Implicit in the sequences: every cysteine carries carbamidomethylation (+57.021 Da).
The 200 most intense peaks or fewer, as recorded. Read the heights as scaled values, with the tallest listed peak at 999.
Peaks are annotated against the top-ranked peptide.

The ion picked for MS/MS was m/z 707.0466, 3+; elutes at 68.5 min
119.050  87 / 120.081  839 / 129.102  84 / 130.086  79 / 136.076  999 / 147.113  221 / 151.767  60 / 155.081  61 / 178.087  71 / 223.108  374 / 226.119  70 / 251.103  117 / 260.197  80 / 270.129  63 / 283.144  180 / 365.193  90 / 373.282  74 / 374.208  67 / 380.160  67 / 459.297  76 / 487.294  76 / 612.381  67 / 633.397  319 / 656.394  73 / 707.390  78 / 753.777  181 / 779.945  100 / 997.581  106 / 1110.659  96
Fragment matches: y1 +K (147.11) | y2 +I (260.20) | y3 +L (373.28) | y5 +PY (633.40) | y8 +NHL (997.58) | y9 +L (1110.66) | y10(2+) +L (612.38) | y13(2+) +TFS (779.95) | b2 +YS (251.10) | y1-18 (129.10) | y1-17 (130.09) | b3-18 (380.16) | a2 (223.11) | LNH internal (365.19) | LPY internal (374.21) | LPYL internal (487.29) | Imm-F (120.08) | Imm-Y (136.08)
Interpretation: YSFYTFSLLNHLPYLIK
Probability correct: 99%
Lower-ranked matches: none in contention
Molecular formula: C106H151N21O25; Backbone bonds with an ion: 9 of 16

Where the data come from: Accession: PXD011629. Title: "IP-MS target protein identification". Digestion was done with trypsin. Acquired with HCD fragmentation.